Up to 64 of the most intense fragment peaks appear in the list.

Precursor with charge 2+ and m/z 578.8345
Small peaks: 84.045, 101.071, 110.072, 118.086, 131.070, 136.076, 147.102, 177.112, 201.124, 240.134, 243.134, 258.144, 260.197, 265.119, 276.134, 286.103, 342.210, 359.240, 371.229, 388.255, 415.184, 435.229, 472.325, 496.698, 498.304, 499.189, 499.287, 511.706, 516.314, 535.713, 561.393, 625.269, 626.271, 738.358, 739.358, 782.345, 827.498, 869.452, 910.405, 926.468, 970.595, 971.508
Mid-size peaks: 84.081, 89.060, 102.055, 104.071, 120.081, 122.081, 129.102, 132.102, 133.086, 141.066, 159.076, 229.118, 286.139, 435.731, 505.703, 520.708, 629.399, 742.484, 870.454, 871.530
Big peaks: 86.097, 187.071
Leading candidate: GEVELLQQKL [secure, 99%]
PTMs: none
Calculated monoisotopic mass: 1155.6499 Da
Precursor error: +3.9 ppm
Explained intensity: 45%
Bonds covered: 8 of 9
Protein match: Pericentrin (PCNT, O95613)
Residues: 1527-1536
Species: Homo sapiens
Measured neutral mass: 1155.654 Da
Order not shown by the fragments: G1-E2
Peak labels: 187.07 (b2); 86.10 (L/I immonium); 159.08 (a2); 132.10 (y1); 871.53 (y7); 286.14 (b3); 742.48 (y6); 629.40 (y5); 84.08 (K-17 immonium); 102.06 (E immonium); 260.20 (y2); 84.05 (E-18 immonium); 499.29 (y4-17); 516.31 (y4); 970.60 (y8); 258.14 (a3); 101.07 (Q immonium); 498.30 (y4-18); 415.18 (b4); 388.26 (y3); 371.23 (y3-17)

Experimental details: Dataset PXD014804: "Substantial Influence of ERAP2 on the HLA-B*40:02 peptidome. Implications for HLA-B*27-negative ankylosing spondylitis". Species sampled: Homo sapiens. No protease was used to prepare these peptides. Peptides were fragmented with HCD and the spectra were recorded on Q Exactive.